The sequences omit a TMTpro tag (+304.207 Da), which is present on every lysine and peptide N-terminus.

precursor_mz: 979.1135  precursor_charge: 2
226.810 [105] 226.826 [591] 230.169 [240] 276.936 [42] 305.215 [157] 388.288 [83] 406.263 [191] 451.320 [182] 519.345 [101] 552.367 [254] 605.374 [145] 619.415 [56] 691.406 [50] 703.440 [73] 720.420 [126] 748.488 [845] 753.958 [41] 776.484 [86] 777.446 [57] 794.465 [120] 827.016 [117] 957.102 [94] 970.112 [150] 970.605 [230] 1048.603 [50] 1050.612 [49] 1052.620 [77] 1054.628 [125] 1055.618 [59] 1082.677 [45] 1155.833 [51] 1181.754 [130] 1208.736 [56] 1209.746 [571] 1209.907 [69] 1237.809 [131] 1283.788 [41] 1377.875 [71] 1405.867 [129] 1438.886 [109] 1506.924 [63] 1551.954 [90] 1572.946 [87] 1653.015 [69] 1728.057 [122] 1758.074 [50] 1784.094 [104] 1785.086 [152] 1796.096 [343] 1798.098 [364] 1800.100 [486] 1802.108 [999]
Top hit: TLSNGKPVTK (very strong, 99%)
Monoisotopic mass: 1956.2189 Da | Share of listed intensity explained: 46% | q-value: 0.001 | Order not fixed by the main ion series: S3-N4, P7-V8
Annotation: 451.320 [y1 +K], 552.367 [y2 +T], 748.488 [y4 +PV], 1237.809 [y6 +GK], 619.415 [y6^2], 1438.886 [y8 +SN], 1551.954 [y9 +L], 776.484 [y9^2], 406.263 [b1 +T], 519.345 [b2 +L], 720.420 [b4 +SN], 777.446 [b5 +G], 1209.746 [b6 +K], 605.374 [b6^2], 1405.867 [b8 +PV], 703.440 [b8^2], 1506.924 [b9 +T], 753.958 [b9^2], 1181.754 [a6], 1377.875 [a8], 970.112 [precursor-H2O^2], 970.605 [precursor-NH3^2], 691.406 [int SNGK], 305.215 [cleaved tag]

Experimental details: Digestion of the proteins employed trypsin. The peptides were measured on Orbitrap Fusion Lumos.